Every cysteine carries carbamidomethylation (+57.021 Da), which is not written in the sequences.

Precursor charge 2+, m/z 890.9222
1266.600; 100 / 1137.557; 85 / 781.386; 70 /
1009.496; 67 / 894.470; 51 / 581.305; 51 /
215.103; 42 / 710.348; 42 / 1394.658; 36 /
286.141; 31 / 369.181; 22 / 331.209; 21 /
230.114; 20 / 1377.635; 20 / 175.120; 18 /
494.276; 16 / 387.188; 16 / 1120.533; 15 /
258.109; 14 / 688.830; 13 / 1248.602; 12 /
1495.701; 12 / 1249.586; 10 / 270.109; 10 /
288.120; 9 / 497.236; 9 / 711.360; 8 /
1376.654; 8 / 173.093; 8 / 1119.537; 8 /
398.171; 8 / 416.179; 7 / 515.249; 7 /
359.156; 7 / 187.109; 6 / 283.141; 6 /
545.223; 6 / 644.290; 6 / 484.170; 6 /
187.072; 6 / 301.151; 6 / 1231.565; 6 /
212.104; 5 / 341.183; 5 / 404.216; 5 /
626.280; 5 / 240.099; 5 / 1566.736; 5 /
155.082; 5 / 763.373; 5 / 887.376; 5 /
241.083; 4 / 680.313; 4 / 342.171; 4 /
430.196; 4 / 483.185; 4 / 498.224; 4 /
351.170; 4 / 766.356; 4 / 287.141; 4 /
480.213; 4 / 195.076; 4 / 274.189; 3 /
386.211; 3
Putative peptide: VDATQEQDLAESYGVR [99%]
Modifications: none; Mass error: +1.3 ppm; Bonds covered: 14 of 15; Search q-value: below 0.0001; Protein: Protein disulfide-isomerase (PDI, Q9GPH2); Protein positions: 82-97; Protein's organism: Bombyx mori
Explained peaks:
175.120: y1 +R
274.189: y2 +V
331.209: y3 +G
494.276: y4 +Y
581.305: y5 +S
710.348: y6 +E
781.386: y7 +A
894.470: y8 +L
1009.496: y9 +D
1137.557: y10 +Q
1266.600: y11 +E
1394.658: y12 +Q
1495.701: y13 +T
1566.736: y14 +A
215.103: b2 +VD
286.141: b3 +A
387.188: b4 +T
515.249: b5 +Q
644.290: b6 +E
887.376: b8 +QD
763.373: y7-H2O
1119.537: y10-H2O
1120.533: y10-NH3
1376.654: y12-H2O
1377.635: y12-NH3
688.830: y12-H2O++
369.181: b4-H2O
497.236: b5-H2O
498.224: b5-NH3
626.280: b6-H2O
187.109: a2
155.082: internal-AT-H2O
173.093: internal-AT
187.072: internal-DA
212.104: internal-TQ-H2O
230.114: internal-TQ
240.099: internal-QE-H2O
258.109: internal-QE
270.109: internal-DAT-H2O
283.141: internal-ATQ-H2O
288.120: internal-DAT
301.151: internal-ATQ
359.156: internal-TQE
416.179: internal-DATQ
430.196: internal-ATQE

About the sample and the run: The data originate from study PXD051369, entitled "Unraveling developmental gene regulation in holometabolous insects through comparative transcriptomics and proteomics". Taxon: Bombyx mori. Recorded for this sample: material: whole animal; time: pupa, day 3 post-pupation; stage: pupa. The proteins had been digested by trypsin. Measured on Orbitrap Exploris 480 (HCD).